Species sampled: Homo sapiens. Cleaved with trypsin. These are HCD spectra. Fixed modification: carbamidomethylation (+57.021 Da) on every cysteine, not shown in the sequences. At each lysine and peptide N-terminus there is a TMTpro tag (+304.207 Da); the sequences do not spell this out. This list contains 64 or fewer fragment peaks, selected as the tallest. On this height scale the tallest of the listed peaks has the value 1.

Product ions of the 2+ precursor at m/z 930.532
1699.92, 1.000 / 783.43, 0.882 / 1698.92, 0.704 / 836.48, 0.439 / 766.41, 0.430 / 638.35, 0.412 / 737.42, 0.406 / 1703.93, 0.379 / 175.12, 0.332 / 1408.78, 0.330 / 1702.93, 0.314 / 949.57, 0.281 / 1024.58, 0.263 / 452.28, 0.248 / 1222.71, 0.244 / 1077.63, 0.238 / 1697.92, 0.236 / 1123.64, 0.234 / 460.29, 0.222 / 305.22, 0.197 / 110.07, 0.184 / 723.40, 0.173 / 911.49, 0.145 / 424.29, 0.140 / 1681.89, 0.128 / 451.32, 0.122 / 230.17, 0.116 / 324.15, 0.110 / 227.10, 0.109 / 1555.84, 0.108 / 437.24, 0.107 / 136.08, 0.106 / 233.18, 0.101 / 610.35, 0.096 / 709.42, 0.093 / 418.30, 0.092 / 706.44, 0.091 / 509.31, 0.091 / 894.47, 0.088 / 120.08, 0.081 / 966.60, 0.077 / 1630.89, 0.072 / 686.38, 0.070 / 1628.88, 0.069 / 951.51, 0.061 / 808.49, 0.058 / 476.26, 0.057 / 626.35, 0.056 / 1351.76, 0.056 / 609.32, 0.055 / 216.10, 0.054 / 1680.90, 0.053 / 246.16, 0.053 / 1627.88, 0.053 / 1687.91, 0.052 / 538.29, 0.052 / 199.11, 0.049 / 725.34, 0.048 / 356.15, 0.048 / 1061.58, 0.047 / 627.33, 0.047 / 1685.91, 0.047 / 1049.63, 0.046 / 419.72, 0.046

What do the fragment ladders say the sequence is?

Since the precursor at m/z 930.532 has charge 2+, its neutral mass is 1859.049 Da.

Here is the y series, read from the C-terminus and starting from water plus a proton (19.018):
y1 175.12: +156.10 = R
y2 246.16: +71.04 = A
y4 460.29: +214.13 = a gap that may be L/I + T (this step gives no order)
y6 686.38: +226.09 = a gap that may be E + P (this step gives no order)
y7 783.43: +97.05 = P
y8 911.49: +128.06 = Q
y9 1024.58: +113.09 = L/I
y10 1123.64: +99.06 = V
y11 1222.71: +99.07 = V
y12 1351.76: +129.05 = E
y13 1408.78: +57.02 = G
Last y ion to whole peptide (MH+): 451.28 = F with the terminal +304.21

Beginning at a proton (1.007), read the b ions from the N-terminus:
b1 452.28: +451.27 = F with the terminal +304.21
b2 509.31: +57.03 = G
b3 638.35: +129.04 = E
b4 737.42: +99.07 = V
b5 836.48: +99.06 = V
b6 949.57: +113.09 = L/I
b7 1077.63: +128.06 = Q

Partial sequence: FGEVVLQP{226.09}{214.13}AR. Leu and Ile weigh the same, so both are written L.

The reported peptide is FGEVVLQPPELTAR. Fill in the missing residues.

226.09 Da is PE, whose residues add up to 226.095.
214.13 Da is LT, whose residues add up to 214.132.
Calculated mass 1859.048 Da; observed 1859.049 Da.

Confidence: 0.99
Peaks accounted for: y1 at 175.12 | y2 at 246.16 | y4 at 460.29 | y6 at 686.38 | y7 at 783.43 | y8 at 911.49 | y9 at 1024.58 | y10 at 1123.64 | y11 at 1222.71 | y12 at 1351.76 | y13 at 1408.78 | b1 at 452.28 | b2 at 509.31 | b3 at 638.35 | b4 at 737.42 | b5 at 836.48 | b6 at 949.57 | b7 at 1077.63 | y7-NH3 at 766.41 | y8-NH3 at 894.47 | a1 at 424.29 | a3 at 610.35 | a4 at 709.42 | a5 at 808.49 | a7 at 1049.63 | internal-PE-CO at 199.11 | internal-PE at 227.10 | internal-PPE at 324.15 | internal-PPEL at 437.24 | internal-PPELT at 538.29 | internal-PPELTA at 609.32 | immonium F at 120.08 | cleaved tag at 305.22